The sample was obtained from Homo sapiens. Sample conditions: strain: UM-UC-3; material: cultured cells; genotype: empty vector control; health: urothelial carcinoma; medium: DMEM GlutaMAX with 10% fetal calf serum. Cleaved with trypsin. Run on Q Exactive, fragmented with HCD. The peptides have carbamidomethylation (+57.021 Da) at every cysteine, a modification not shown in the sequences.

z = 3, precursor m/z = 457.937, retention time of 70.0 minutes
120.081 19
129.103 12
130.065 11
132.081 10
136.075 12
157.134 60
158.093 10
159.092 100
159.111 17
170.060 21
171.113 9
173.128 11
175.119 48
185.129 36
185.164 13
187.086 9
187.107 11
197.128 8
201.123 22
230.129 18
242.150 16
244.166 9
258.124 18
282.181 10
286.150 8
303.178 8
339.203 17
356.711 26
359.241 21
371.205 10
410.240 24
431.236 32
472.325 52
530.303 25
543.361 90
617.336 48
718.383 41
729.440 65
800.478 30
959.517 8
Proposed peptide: LSVLGAITSVQQR - 99%
Modifications: none | Formula: C59H106N18O19 | Calculated monoisotopic mass: 1370.7882 Da | Bonds covered: 7 of 12 | Source protein: Eukaryotic peptide chain release factor subunit 1 (ETF1, P62495) | Neutral mass: 1370.789 Da
Assignments: 158.093 = y1-NH3, 173.128 = a2, 175.119 = y1, 201.123 = b2, 242.150 = LGA internal, 282.181 = b3-H2O, 286.150 = y2-NH3, 303.178 = y2, 431.236 = y3, 530.303 = y4, 617.336 = y5, 718.383 = y6